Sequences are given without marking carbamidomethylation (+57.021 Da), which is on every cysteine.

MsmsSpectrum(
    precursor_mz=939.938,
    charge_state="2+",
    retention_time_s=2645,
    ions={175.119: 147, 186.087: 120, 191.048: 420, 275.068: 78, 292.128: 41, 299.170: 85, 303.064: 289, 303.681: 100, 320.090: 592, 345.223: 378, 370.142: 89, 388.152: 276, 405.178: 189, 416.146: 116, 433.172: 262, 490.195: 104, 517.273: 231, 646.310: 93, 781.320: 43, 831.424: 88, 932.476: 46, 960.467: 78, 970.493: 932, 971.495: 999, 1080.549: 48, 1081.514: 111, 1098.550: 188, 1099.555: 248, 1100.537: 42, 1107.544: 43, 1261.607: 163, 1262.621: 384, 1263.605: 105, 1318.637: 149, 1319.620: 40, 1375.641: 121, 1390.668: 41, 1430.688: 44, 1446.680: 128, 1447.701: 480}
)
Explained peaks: [(175.119, "y1"), (186.087, "internal GQ"), (191.048, "b1"), (292.128, "internal QY"), (299.170, "internal IGQ"), (320.090, "b2"), (345.223, "y3"), (405.178, "a3"), (433.172, "b3"), (490.195, "b4"), (517.273, "y5"), (646.310, "y6"), (781.320, "b6"), (970.493, "y9"), (971.495, "y9 isotope"), (1080.549, "y10-H2O"), (1081.514, "y10-NH3"), (1098.550, "y10"), (1099.555, "y10 isotope"), (1261.607, "y11"), (1446.680, "y13")]
ID: (+43.01)-M(+15.99)EIGQYQPNLEGDGLR
How sure: strong, 90%
Mods: carbamylation on the N-terminus and oxidation on M1
Molecular formula: C78H123N23O29S
Monoisotopic mass: 1877.8578 Da
Matched intensity: 68%
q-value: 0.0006
Observed mass: 1877.861 Da
Order not shown by the fragments: P8-L10, G12-D13, G14-L15

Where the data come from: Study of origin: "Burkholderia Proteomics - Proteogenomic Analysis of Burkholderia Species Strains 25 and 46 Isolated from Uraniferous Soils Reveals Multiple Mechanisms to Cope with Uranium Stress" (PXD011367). The sample was obtained from Burkholderia sp. H5.7(2011). The peptides come from proteins digested with trypsin. Acquisition was done on Q Exactive.